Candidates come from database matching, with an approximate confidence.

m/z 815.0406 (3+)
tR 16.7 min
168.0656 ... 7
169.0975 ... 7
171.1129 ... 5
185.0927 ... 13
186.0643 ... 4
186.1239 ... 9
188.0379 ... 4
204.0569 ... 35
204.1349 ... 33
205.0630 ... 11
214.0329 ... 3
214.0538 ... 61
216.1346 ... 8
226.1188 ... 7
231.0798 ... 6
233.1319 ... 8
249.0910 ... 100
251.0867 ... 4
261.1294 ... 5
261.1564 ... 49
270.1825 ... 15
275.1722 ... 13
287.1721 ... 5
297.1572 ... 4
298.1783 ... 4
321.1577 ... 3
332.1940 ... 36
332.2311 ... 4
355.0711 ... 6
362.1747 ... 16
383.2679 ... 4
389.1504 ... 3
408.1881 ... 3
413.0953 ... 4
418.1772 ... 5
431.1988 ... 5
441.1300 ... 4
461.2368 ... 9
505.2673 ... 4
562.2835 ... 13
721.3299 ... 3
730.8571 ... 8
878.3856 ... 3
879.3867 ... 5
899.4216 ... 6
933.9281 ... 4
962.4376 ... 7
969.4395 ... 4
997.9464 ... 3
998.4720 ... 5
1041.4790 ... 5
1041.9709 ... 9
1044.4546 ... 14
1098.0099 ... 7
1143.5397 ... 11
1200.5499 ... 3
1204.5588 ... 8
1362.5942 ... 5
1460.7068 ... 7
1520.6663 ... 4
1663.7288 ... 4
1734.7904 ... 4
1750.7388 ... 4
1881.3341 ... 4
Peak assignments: b2 (249.0910) | y2 (261.1564) | y3 (332.1940) | y1 (204.1349) | b3 (362.1747) | y5 (562.2835) | b2-CH4SO (185.0927) | y4 (461.2368) | y1-H2O (186.1239) | y13^2 (730.8571) | int(M[Oxidation]I-CO) (233.1319) | y13 (1460.7068) | y18^2 (962.4376) | y21^2 (1098.0099) | b2-H2O (231.0798) | y20^2 (1041.4790) | int(M[Oxidation]I) (261.1294) | b4-H2O (431.1988) | b3-CH4SO (298.1783) | y17^2 (933.9281) | y19^2 (997.9464) | y8 (878.3856)
Proposed sequence: TM[Oxidation]ISAGGYADTRPVESNDTEAGK[Carbamidomethyl]
Confidence in the match: 0.45
Next best: TM[Oxidation]ISAGGYADTRPVESNDTE[Carbamidomethyl]AGK (0.25)
Measured neutral mass: 2442.100 Da

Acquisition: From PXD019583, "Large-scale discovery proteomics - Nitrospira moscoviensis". Sample origin: Nitrospira moscoviensis. The sample: strain: M-1; genome: NZ_CP011801.1; material: cells; medium: NOB mineral salts medium with nitrite; setting: membrane bioreactor, steady state; extract: membrane protein fraction (DDM solubilised). The proteins had been digested by trypsin. The measurements were made on Q Exactive.